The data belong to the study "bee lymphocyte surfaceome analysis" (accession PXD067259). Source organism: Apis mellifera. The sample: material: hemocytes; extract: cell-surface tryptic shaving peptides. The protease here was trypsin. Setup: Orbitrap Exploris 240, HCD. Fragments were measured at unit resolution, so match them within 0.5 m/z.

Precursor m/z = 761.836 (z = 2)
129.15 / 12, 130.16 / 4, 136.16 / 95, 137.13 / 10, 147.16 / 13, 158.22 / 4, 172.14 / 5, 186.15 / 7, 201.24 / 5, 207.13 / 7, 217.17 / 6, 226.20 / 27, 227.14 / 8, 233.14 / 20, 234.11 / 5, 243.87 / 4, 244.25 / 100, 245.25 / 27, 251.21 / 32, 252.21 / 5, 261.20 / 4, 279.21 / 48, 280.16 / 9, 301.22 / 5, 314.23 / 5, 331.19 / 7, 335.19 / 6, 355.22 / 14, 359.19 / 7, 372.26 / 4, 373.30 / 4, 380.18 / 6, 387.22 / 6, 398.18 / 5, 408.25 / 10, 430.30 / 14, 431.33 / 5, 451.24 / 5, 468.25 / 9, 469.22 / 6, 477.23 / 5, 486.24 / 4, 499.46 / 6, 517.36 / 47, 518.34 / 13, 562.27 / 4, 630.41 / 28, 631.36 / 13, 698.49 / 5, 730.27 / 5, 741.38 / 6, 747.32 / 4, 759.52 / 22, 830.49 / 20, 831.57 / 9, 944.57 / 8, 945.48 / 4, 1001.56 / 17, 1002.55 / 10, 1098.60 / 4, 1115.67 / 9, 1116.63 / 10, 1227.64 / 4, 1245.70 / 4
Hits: {"YDENGNAEISGEPK": "very high, 99%"}
Modified residues: none
Formula: C63H95N17O27
Calculated mass: 1521.6583 Da
Matched intensity: 61%
Bond coverage: 12 of 13
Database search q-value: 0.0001
Observed mass: 1521.657 Da
Order taken from the database: Y1-D2
Fragment matches: 147.16 y1 | 244.25 y2 | 373.30 y3 | 430.30 y4 | 517.36 y5 | 630.41 y6 | 759.52 y7 | 830.49 y8 | 944.57 y9 | 1001.56 y10 | 1115.67 y11 | 279.21 b2 | 408.25 b3 | 129.15 y1-H2O | 226.20 y2-H2O | 355.22 y3-H2O | 741.38 y7-H2O | 1098.60 y11-NH3 | 1227.64 y12-NH3 | 261.20 b2-H2O | 562.27 b5-NH3 | 747.32 b7-NH3 | 251.21 a2 | 380.18 a3 | 431.33 y4 isotope | 518.34 y5 isotope | 631.36 y6 isotope | 831.57 y8 isotope | 945.48 y9 isotope | 1002.55 y10 isotope